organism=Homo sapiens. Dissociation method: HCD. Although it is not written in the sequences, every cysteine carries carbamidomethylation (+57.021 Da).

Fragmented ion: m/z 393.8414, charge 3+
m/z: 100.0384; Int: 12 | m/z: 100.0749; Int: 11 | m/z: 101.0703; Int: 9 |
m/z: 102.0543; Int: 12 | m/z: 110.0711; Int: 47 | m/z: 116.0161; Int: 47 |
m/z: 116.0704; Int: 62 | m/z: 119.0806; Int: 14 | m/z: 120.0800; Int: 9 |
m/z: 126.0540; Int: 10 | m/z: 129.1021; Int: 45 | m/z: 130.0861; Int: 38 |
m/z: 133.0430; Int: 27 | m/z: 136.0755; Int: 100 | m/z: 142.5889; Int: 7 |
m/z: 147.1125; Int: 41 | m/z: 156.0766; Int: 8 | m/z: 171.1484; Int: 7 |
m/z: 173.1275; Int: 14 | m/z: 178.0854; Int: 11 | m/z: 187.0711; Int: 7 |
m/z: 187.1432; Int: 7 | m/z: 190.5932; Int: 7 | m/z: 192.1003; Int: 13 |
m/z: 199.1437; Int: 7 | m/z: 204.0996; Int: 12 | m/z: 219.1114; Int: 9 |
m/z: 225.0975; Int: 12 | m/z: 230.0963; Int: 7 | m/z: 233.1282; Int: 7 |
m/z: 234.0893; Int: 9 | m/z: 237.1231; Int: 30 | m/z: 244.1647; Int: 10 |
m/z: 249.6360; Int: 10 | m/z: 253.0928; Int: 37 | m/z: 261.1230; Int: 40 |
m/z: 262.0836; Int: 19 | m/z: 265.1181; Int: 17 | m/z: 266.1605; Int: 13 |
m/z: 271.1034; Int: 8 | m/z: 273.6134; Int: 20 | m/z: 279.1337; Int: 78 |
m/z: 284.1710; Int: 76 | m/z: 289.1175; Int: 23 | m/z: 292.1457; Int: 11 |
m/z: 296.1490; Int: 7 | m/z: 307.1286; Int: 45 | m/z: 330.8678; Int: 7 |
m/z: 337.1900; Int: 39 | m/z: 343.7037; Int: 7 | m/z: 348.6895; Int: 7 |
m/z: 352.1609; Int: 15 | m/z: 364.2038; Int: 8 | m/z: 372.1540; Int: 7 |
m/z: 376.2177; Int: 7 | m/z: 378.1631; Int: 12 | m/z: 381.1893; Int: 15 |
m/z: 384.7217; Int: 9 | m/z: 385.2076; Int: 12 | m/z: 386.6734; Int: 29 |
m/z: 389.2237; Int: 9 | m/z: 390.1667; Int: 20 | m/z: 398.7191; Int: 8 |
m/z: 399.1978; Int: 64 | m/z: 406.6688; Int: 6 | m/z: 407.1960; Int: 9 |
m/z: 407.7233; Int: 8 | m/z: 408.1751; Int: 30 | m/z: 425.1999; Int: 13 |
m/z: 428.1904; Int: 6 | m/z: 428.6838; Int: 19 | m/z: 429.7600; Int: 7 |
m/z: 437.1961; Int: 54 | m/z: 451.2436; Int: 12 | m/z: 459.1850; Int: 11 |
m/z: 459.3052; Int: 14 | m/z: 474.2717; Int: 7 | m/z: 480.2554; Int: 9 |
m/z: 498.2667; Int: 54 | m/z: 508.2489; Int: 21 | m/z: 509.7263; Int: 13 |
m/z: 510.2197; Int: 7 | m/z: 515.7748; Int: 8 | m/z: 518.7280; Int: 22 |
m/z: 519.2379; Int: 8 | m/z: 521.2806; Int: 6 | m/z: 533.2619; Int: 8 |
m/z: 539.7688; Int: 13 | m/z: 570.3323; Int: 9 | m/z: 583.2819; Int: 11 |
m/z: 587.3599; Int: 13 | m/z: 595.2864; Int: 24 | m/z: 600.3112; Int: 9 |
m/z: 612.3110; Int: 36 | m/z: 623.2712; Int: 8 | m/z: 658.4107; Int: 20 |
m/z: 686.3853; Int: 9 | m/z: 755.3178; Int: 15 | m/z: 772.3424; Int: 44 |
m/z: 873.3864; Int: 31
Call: (ac)-TYTCNVDHK
Confidence: confident
PTMs: acetylation on the N-terminus
Monoisotopic mass: 1178.5026 Da
Bond coverage: 8 of 8
Measured neutral mass: 1178.502 Da
Residues whose order the peaks leave open: none
Peak annotations:
m/z 110.0711: imm H
m/z 116.0704: a1
m/z 129.1021: y1-H2O
m/z 130.0861: y1-NH3
m/z 133.0430: imm C(cam)
m/z 136.0755: imm Y
m/z 142.5889: y2^2
m/z 147.1125: y1
m/z 225.0975: int(DH-CO)
m/z 234.0893: int(TC-CO)
m/z 237.1231: int(YT-CO)
m/z 249.6360: y4^2
m/z 253.0928: int(DH)
m/z 262.0836: int(TC)
m/z 265.1181: int(YT)
m/z 266.1605: y2-H2O
m/z 279.1337: a2
m/z 284.1710: y2
m/z 289.1175: b2-H2O
m/z 307.1286: b2
m/z 352.1609: int(VDH)
m/z 378.1631: y6-NH3^2
m/z 381.1893: y3-H2O
m/z 386.6734: y6^2
m/z 390.1667: b3-H2O
m/z 399.1978: y3
m/z 408.1751: b3
m/z 428.1904: y7-H2O^2
m/z 428.6838: y7-NH3^2
m/z 437.1961: y7^2
m/z 480.2554: y4-H2O
m/z 498.2667: y4
m/z 509.7263: y8-H2O^2
m/z 510.2197: y8-NH3^2
m/z 518.7280: y8^2
m/z 595.2864: y5-NH3
m/z 612.3110: y5
m/z 755.3178: y6-NH3
m/z 772.3424: y6
m/z 873.3864: y7